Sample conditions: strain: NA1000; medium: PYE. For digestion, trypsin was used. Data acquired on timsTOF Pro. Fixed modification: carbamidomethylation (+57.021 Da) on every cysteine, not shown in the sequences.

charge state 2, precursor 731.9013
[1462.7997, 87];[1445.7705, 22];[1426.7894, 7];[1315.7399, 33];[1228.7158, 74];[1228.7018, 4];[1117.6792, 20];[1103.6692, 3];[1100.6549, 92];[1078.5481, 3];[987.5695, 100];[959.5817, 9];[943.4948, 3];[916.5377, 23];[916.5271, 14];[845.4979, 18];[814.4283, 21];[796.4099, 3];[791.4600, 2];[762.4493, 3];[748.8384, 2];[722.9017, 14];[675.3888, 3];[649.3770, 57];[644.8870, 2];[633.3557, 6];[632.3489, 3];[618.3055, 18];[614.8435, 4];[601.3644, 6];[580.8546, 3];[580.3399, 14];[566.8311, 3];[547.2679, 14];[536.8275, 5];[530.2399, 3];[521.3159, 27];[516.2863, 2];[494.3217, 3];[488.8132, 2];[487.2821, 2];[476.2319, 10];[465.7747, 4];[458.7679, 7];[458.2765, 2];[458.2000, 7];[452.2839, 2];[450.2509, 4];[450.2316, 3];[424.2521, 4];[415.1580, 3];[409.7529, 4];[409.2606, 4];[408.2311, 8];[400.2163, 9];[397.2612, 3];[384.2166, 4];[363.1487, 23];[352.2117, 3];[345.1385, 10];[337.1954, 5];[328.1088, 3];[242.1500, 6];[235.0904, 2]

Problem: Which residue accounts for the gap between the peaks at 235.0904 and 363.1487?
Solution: The difference is 128.0583, which corresponds to glutamine (Q), residue mass 128.0586.

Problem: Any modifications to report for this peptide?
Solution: None to report.

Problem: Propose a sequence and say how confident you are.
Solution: KAHAIQPVAALQSE
Confidence in the match: 99%

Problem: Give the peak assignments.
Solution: b10 (987.5695), b11 (1100.6549), precursor (1462.7997), b12 (1228.7158), b6 (649.3770), b13 (1315.7399), b5 (521.3159), b9 (916.5377), y3 (363.1487), y8 (814.4283), b8 (845.4979), y6 (618.3055), precursor-H2O++ (722.9017), int(PVAALQ) (580.3399), y5 (547.2679), y3-H2O (345.1385), y4 (476.2319), int(ALQS) (400.2163), b4 (408.2311), b9++ (458.7679), int(IQ) (242.1500), b3 (337.1954), b9-NH3++ (450.2509), y8-H2O (796.4099), b6-NH3 (632.3489), y5-NH3 (530.2399), int(PVAAL) (452.2839), y2 (235.0904)

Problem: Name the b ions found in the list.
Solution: b3, b4, b5, b6, b8, b9, b10, b11, b12 and b13.

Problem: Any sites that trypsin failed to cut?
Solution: Total missed: 1 (after K1).